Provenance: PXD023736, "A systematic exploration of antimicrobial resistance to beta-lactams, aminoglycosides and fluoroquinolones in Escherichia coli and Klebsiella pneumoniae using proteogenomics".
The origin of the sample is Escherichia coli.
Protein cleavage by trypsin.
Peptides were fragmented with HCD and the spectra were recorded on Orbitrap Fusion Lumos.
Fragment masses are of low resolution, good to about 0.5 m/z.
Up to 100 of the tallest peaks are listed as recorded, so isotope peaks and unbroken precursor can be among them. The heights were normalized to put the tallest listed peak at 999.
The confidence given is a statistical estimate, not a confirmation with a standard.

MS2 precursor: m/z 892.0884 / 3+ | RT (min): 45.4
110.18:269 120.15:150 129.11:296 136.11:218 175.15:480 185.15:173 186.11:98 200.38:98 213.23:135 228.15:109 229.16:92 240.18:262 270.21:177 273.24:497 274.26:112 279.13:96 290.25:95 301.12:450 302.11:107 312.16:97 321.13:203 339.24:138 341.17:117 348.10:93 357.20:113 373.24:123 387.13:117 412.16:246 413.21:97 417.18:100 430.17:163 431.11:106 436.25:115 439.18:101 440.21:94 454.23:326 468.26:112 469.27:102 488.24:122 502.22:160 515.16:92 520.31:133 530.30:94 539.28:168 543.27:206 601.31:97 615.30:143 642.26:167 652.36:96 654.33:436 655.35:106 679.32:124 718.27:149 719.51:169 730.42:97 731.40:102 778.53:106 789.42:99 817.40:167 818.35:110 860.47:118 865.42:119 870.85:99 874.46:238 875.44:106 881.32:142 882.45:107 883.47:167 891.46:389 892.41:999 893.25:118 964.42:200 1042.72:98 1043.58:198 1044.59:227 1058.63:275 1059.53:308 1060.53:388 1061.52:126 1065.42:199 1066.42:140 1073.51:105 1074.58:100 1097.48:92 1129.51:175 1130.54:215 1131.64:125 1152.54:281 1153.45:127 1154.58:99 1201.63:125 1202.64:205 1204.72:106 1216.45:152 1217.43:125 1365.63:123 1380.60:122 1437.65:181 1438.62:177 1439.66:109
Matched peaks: y_1 (175.15), y_5 (543.27), y_15+++ (539.28), y_22++ (1201.63), b_3 (273.24), b_4 (387.13), b_10 (1060.53), y_4-NH3 (439.18), b_2-NH3 or y_3++ (185.15), y_7 or b_7 (731.40), immonium H (110.18), immonium Y (136.11), b_10 isotope (1061.52)
Leading candidate: NSANALC(cam)NSQIQGIYHATTSSSPPR
How sure: low, 60%